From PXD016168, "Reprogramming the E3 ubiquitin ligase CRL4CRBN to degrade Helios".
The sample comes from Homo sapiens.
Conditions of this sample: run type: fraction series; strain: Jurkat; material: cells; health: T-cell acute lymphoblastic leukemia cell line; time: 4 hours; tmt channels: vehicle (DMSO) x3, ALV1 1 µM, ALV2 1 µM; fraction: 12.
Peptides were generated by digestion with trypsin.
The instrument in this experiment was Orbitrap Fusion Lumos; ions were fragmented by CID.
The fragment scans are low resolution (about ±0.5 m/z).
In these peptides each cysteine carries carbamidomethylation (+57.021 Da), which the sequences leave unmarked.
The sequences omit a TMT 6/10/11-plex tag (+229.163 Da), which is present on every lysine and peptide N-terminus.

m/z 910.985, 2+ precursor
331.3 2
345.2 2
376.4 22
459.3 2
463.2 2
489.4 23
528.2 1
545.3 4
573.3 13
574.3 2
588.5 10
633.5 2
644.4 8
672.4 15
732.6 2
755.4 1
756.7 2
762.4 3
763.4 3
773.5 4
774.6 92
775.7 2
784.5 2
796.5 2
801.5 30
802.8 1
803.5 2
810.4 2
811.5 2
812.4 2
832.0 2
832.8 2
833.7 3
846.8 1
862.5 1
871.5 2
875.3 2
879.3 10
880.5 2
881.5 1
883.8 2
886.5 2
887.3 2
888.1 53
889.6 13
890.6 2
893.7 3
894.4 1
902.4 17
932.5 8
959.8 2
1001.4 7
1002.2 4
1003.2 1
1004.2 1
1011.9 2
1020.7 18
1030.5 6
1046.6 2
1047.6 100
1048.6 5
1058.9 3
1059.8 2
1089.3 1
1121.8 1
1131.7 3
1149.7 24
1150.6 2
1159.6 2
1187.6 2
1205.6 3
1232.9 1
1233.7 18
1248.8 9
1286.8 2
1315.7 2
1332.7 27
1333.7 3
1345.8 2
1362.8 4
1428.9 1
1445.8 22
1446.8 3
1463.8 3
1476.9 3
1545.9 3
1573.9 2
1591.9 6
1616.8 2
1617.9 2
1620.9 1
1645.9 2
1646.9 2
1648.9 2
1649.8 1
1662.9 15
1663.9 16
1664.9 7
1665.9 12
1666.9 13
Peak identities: 376.4 y1, 459.3 b2, 489.4 y2, 545.3 a3, 573.3 b3, 574.3 b3 iso1, 588.5 y3, 644.4 a4, 672.4 b4, 773.5 a5, 774.6 y4, 775.7 y4 iso1, 801.5 b5, 889.6 y5, 890.6 y5 iso1, 932.5 b6, 1020.7 y6, 1030.5 b7-17, 1047.6 b7, 1048.6 b7 iso1, 1131.7 y7-18, 1149.7 y7, 1150.6 y7 iso1, 1205.6 a8, 1233.7 b8, 1248.8 y8, 1332.7 b9, 1333.7 b9 iso1, 1362.8 y9, 1445.8 b10, 1446.8 b10 iso1, 1476.9 y10
Leading candidate: S[Formyl]NNVEMDWVLK, 0.90
Modifications: formylation on S1 | Chemical formula: C75[13C]8H131N17[15N]2O24S | Calculated monoisotopic mass: 1819.9544 Da | Explained intensity: 65% | Source protein: Heterogeneous nuclear ribonucleoprotein H (HNRNPH1, P31943) | Location: 88-98 | Species: Homo sapiens | Residues whose order the peaks leave open: none